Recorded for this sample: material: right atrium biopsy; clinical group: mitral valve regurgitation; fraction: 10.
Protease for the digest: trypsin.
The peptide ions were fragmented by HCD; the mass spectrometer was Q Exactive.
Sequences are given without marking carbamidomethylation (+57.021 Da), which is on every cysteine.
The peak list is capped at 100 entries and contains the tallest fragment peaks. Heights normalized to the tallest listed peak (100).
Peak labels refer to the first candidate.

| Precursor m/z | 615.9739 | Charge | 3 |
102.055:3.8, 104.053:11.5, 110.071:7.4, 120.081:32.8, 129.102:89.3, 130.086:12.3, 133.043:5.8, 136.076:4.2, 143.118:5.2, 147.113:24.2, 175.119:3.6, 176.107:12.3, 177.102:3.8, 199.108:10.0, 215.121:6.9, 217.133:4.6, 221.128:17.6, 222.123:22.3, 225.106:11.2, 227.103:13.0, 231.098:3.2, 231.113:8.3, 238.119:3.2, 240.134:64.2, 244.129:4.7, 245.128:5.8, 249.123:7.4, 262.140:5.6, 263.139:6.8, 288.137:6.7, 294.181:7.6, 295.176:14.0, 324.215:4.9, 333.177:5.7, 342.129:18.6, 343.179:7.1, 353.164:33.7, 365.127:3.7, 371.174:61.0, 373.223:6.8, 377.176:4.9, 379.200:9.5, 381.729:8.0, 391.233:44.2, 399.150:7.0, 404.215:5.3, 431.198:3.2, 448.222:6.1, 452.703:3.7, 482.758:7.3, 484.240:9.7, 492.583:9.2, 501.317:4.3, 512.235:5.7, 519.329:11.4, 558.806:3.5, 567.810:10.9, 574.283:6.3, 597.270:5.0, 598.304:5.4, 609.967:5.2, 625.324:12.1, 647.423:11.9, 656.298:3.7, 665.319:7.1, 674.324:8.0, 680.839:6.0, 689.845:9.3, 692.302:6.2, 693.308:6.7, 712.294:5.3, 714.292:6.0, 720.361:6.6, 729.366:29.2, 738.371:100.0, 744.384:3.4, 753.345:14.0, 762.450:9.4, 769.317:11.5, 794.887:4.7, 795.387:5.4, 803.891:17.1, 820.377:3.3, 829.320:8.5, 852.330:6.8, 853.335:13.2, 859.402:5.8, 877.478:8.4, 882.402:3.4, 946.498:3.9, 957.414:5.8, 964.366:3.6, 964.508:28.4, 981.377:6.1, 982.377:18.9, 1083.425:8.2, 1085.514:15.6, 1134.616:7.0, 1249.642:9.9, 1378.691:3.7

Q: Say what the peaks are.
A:
102.055: imm(E)
104.053: imm(M)
120.081: imm(F)
129.102: y(1)-H2O
130.086: y(1)-NH3
147.113: y(1)
199.108: PE-CO internal
217.133: PF-CO internal
222.123: b(2)-H2O
227.103: PE internal
240.134: b(2)
244.129: DK internal
245.128: PF internal
294.181: y(2)
324.215: y(5) 2+
342.129: PED internal
343.179: a(3)
353.164: b(3)-H2O
371.174: b(3)
373.223: y(3)-H2O
381.729: y(6) 2+
391.233: y(3)
399.150: PEDG internal
482.758: y(8) 2+
492.583: y(13) 3+
501.317: y(4)-H2O
512.235: PEDGL internal
519.329: y(4)
558.806: y(10)-H2O 2+
567.810: y(10) 2+
597.270: b(5)
609.967: parent-H2O 3+
625.324: y(11) 2+
647.423: y(5)
680.839: y(12)-H2O 2+
689.845: y(12) 2+
712.294: b(6)
729.366: y(13)-H2O 2+
738.371: y(13) 2+
762.450: y(6)
769.317: b(7)
794.887: y(14)-H2O 2+
795.387: y(14)-H2O 2+ isotope
803.891: y(14) 2+
877.478: y(7)
882.402: b(8)
946.498: y(8)-H2O
964.508: y(8)
1134.616: y(10)
1249.642: y(11)
1378.691: y(12)

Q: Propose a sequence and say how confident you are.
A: [Gln->pyro-Glu]-QKMPEDGLSDDKKPFK
Posterior probability: 0.99